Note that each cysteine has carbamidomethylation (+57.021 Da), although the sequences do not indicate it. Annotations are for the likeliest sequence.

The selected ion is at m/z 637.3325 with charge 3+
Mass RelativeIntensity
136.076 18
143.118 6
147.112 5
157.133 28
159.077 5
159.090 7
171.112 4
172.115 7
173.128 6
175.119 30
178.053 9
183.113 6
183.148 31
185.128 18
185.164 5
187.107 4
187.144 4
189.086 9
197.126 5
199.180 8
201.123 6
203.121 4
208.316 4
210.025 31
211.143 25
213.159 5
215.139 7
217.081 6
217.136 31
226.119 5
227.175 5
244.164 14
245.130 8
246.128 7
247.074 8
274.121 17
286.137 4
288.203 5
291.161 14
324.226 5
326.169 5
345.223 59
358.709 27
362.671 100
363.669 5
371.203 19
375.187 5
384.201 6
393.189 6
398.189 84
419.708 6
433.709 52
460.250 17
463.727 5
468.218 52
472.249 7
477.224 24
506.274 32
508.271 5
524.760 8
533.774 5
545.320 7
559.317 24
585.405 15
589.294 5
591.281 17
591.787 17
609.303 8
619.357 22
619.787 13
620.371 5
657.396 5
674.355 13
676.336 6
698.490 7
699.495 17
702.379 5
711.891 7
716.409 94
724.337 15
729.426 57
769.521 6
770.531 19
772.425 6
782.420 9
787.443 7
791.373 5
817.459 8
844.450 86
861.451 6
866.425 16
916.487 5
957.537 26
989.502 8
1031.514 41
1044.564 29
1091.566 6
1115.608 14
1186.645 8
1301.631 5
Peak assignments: int(GL-CO) 143.118 | int(AS) 159.077 | int(GL) 171.112 | int(SL-CO) 173.128 | y1 175.119 | int(SL-H2O) 183.113 | int(LV-CO) 185.164 | int(DT-CO) 189.086 | int(SL) 201.123 | int(LV) 213.159 | int(DT) 217.081 | int(LDG) 286.137 | y2 288.203 | y3 345.223 | b6++ 362.671 | b3 371.203 | b7++ 398.189 | b8++ 433.709 | y4 460.250 | b9-H2O++ 468.218 | b4 472.249 | b9++ 477.224 | b10-H2O++ 524.760 | b10++ 533.774 | y5 559.317 | b11++ 591.281 | b11++ iso1 591.787 | b5 609.303 | b12++ 619.787 | b13++ 676.336 | b6 724.337 | y7 729.426 | y8 844.450 | y9 957.537 | y10 1044.564 | y11 1115.608 | y12 1186.645
Ranked matches:
  RVDTHDAASLDGLVDGIR [confident, 99%]
PTMs: none
Elemental formula: C79H132N26O29
Calculated monoisotopic mass: 1908.9654 Da
Error: +5.4 ppm
Share of listed intensity explained: 52%
Bonds covered: 15 of 17
Neutral mass: 1908.976 Da

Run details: The analysed material came from Pseudomonas aeruginosa PAO1. Cells lysed by sonication; protein precipitated with ammonium acetate in methanol, reduced, alkylated and digested with trypsin; nanoLC-MS/MS on an EASY-nLC 1000 with a Q Exactive Plus, label-free shotgun proteomics. Conditions of this sample: strain: PAO1; material: cell lysate; medium: iron-starvation medium. Proteolysis was carried out with trypsin.